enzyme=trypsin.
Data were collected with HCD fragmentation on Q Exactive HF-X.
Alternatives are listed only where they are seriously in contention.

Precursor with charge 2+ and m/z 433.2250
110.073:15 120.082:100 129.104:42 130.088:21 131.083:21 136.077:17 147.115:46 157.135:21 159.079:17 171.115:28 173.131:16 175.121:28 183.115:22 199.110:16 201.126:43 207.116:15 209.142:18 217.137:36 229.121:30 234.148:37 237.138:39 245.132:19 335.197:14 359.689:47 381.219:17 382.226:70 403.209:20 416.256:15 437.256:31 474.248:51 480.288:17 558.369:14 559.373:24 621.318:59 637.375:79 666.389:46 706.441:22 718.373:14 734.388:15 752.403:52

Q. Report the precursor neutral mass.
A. Evaluating 2 × (m/z − 1.00728) gives 864.435 Da.

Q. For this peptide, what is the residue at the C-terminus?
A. R = arginine.

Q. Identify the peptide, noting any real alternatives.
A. FPFAGNGR
How sure: very strong

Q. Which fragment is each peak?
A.
* 120.08 = imm. F
* 175.12 = y1
* 217.14 = a2
* 245.13 = b2
* 359.69 = y7++
* 403.21 = y4
* 474.25 = y5
* 621.32 = y6
* 718.37 = y7

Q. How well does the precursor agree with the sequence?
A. The computed m/z is 433.2194; the error is therefore +12.9 ppm.

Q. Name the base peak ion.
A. The ion at m/z 120.082 is imm. F, corresponding to the immonium ion of phenylalanine.

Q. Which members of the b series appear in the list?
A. b2.

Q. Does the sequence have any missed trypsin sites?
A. Count: 0.